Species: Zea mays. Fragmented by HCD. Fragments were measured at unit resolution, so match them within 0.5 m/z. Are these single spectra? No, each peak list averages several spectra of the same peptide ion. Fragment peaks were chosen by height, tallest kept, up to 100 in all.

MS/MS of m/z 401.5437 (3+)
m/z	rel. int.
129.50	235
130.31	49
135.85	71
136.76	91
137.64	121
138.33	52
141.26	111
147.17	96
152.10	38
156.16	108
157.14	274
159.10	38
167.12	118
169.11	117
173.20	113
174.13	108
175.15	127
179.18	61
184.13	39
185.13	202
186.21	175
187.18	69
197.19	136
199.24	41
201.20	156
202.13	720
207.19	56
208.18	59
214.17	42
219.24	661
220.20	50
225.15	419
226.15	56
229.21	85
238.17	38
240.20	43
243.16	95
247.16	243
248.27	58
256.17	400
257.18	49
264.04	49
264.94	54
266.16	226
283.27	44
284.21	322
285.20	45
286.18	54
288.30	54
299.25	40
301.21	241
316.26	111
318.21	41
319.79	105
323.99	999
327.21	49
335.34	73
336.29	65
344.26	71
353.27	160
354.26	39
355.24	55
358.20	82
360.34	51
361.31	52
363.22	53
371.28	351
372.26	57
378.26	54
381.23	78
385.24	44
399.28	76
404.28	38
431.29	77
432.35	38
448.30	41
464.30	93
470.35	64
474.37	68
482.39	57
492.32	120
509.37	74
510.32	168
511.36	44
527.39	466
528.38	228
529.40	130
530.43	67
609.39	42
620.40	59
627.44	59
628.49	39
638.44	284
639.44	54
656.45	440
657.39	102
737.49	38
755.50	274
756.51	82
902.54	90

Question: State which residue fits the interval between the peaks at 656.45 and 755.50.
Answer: The separation is 99.05, consistent with valine (V) at residue mass 99.07.

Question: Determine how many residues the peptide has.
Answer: Number of residues: 11.

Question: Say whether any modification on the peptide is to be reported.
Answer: No reportable modification.

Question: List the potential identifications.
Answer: SNVFVEGVSHK
Estimated confidence: 99%
Runners-up: none found

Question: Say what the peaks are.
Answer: y1 at 147.17 | y2 at 284.21 | y3 at 371.28 | y4 at 470.35 | y5 at 527.39 | y6 at 656.45 | y7 at 755.50 | y7++ at 378.26 | y8 at 902.54 | b2 at 202.13 | b3 at 301.21 | b4 at 448.30 | y3-H2O at 353.27 | y5-NH3 at 510.32 | y6-H2O at 638.44 | b2-H2O at 184.13 | b2-NH3 at 185.13 | b4-NH3 at 431.29 | b7-H2O++ at 358.20 | y3 13C at 372.26 | y5-NH3 13C at 511.36 | y6-H2O 13C at 639.44 | y6 13C at 657.39 | y7 13C at 756.51

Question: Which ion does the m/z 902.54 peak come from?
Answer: The ion at m/z 902.54 is y8, corresponding to the last 8 residues (FVEGVSHK), charge 1+.

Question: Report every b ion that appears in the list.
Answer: b2, b3 and b4.

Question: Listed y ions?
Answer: y1, y2, y3, y4, y5, y6, y7 and y8.